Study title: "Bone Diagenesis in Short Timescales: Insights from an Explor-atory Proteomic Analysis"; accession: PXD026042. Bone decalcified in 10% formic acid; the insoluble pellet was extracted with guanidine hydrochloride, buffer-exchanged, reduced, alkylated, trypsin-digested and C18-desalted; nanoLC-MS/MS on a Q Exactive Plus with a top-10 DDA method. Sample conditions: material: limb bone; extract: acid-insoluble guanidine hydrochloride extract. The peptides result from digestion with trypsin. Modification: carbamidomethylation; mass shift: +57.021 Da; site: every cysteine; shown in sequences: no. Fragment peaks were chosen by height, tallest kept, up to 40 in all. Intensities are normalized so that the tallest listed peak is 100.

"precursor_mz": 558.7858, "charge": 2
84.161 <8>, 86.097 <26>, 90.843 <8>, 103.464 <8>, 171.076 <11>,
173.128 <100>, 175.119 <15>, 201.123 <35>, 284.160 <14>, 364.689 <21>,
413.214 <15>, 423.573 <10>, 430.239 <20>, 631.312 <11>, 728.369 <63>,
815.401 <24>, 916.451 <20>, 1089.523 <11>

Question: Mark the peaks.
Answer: [(86.097, "L/I immonium"), (173.128, "a2"), (175.119, "y1"), (201.123, "b2"), (284.160, "b3-H2O"), (364.689, "y7^2"), (413.214, "y4-NH3"), (430.239, "y4"), (631.312, "y6"), (728.369, "y7"), (815.401, "y8"), (916.451, "y9")]

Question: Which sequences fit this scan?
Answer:
1) SLTSPSNPGTR, 0.99